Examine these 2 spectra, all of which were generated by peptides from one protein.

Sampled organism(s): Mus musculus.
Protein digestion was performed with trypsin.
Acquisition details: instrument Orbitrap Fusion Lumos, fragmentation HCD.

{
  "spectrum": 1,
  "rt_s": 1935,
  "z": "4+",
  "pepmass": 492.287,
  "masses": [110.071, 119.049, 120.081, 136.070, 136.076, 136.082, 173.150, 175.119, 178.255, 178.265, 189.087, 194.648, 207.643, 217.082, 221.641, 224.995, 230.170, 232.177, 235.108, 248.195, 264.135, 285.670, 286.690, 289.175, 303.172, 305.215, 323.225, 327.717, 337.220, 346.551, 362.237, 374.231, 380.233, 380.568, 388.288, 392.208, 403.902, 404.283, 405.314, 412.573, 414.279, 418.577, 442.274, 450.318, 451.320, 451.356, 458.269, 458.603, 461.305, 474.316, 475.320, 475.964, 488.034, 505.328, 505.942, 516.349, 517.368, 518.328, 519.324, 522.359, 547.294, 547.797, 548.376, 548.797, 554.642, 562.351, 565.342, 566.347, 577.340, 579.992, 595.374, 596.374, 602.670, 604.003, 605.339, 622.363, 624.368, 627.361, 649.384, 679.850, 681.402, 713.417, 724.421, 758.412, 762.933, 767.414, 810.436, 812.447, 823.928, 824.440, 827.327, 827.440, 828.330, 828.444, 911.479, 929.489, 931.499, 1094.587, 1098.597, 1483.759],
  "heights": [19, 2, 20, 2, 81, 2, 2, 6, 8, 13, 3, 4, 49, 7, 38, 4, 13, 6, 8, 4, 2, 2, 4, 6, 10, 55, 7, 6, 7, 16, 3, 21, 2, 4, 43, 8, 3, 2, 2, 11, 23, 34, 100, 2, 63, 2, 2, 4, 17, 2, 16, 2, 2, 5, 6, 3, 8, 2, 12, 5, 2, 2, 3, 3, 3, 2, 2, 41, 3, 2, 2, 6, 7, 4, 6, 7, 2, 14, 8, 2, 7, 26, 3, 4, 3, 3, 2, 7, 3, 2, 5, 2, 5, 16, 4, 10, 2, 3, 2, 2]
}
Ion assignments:
  110.071 H immonium
  120.081 F immonium
  136.076 Y immonium
  189.087 TD-28 internal
  217.082 TD internal
  221.641 b1^2
  303.172 b2^2
  305.215 tag ion
  346.551 b3^3
  380.233 b4^3
  414.279 a1
  418.577 b5^3
  442.274 b1
  451.320 y1
  488.034 prec-17^4
  505.942 b7^3
  519.324 b3^2
  566.347 y2
  577.340 a2
  596.374 YK[TMTpro] internal
  605.339 b2
  627.361 b5^2
  649.384 K[TMTpro]TD internal
  681.402 y6^2
  713.417 y3
  758.412 b7^2
  762.933 y7^2
  810.436 y4-18
  812.447 YK[TMTpro]TD internal
  828.444 y4
  911.479 y5-18
  929.489 y5
Top candidate: [TMTpro]-HYK[TMTpro]TDFDK[TMTpro] (confidence 0.99)

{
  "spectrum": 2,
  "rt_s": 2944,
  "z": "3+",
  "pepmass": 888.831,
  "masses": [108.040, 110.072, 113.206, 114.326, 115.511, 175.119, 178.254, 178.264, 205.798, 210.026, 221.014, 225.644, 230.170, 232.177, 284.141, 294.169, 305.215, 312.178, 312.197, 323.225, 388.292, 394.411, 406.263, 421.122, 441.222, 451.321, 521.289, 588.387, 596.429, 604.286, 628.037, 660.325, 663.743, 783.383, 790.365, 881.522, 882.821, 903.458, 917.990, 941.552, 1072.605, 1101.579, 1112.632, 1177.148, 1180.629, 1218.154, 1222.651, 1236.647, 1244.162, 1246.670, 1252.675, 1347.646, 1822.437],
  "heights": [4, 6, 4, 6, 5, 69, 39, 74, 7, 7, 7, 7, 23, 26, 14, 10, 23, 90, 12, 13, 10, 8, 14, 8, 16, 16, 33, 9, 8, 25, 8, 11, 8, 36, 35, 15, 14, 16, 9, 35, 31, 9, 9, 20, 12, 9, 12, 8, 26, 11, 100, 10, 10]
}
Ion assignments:
  110.072 H immonium
  175.119 y1
  294.169 y2-18
  305.215 tag ion
  312.178 y2
  406.263 b1
  441.222 y3
  521.289 b2
  604.286 y4
  783.383 b4
  790.365 y5
  881.522 b7^2
  882.821 prec-18^3
  903.458 y6
  941.552 y9^2
  1072.605 y11^2
  1112.632 b10^2
  1177.148 b11^2
Top candidate: [TMTpro]-TDFDK[TMTpro]NK[TMTpro]IWYEHR (confidence 0.99)

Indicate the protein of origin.
Isocitrate dehydrogenase [NADP], mitochondrial (Idh2, P54071).

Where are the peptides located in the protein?
HYKTDFDK (273-280), TDFDKNKIWYEHR (276-288).

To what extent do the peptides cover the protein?
4%, that is 16 of 452 residues.